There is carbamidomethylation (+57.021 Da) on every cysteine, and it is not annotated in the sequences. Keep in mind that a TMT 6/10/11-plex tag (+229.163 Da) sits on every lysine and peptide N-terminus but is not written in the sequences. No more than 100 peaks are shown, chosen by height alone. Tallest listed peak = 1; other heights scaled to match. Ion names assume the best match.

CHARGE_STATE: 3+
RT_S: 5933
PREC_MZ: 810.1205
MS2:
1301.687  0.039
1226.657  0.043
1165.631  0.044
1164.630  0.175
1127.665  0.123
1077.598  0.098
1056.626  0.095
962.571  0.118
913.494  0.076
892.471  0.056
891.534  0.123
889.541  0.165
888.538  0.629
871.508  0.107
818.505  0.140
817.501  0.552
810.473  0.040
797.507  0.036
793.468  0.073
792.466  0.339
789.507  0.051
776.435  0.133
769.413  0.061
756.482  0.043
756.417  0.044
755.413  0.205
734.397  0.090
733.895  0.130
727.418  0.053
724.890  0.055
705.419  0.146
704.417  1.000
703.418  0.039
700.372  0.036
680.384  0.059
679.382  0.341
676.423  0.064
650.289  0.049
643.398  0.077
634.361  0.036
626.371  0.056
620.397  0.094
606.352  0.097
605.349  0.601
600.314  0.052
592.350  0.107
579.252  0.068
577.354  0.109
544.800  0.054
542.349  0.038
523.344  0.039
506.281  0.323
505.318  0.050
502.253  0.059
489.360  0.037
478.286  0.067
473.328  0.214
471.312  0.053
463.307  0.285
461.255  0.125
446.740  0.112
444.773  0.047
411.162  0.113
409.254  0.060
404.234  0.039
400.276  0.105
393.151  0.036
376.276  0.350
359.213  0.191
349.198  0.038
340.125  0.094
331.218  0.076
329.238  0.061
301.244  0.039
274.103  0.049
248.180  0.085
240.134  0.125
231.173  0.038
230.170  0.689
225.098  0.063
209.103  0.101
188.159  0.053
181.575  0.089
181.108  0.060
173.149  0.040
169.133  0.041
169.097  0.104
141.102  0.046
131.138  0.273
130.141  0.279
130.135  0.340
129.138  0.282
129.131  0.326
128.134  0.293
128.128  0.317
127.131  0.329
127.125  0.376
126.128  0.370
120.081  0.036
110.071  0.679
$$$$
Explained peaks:
110.071 imm H
120.081 imm F
126.128 reporter
127.125 reporter
127.131 reporter
128.128 reporter
128.134 reporter
129.131 reporter
129.138 reporter
130.135 reporter
130.141 reporter
131.138 reporter
141.102 int. AP-CO
169.097 int. AP
181.108 int. AH-CO
209.103 int. AH
225.098 int. HS
230.170 whole tag
231.173 whole tag+i
240.134 int. APA
274.103 int. SDA
331.218 a1
340.125 int. HSD
359.213 b1
376.276 y1
411.162 int. AHSD
463.307 y2
478.286 a2
506.281 b2
577.354 a3
579.252 int. PAAHSD
592.350 y3
605.349 b3
606.352 b3+i
676.423 a4
679.382 y4
680.384 y4+i
704.417 b4
705.419 b4+i
724.890 b12-H2O(2+)
733.895 b12(2+)
734.397 b12(2+)+i
769.413 b13(2+)
789.507 a5
792.466 y5
793.468 y5+i
817.501 b5
818.505 b5+i
888.538 b6
889.541 b6+i
891.534 y6
962.571 y7
1056.626 b8
1077.598 y8
1127.665 b9
1164.630 y9
1165.631 y9+i
1301.687 y10
ID: EFVVIAPAAHSDAVLSESK
Match confidence: high, 99%
Not ruled out: none
Monoisotopic mass: 2427.3415 Da; Error: -0.8 ppm; Bonds covered: 17 of 18; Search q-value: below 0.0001; From protein: Rab3 GTPase-activating protein catalytic subunit (Rab3gap1, Q80UJ7); Taxon: Mus musculus
Probable co-eluting peptide: LQATLDM(+15.99)QSGIIHAAEEK (3+, m/z 810.44): b2 471.312, y2 505.318, b3 542.349, y3 634.361, b4 643.398, b5 756.482, y5 776.435, b6 871.508, y6 913.494

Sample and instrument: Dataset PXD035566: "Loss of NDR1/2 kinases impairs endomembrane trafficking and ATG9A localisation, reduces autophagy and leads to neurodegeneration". The specimen is from Mus musculus. The sample: strain: C57BL/6J background; material: hippocampus; time: postnatal day 20; extract: total proteome (phospho-enrichment flow-through), high-pH reversed-phase fraction; tmt mix: 5 control and 5 Ndr1/2 double knockout hippocampi; fraction: high-pH fraction 4. For digestion, trypsin was used. Instrument used: Orbitrap Eclipse. Fragmentation used: HCD.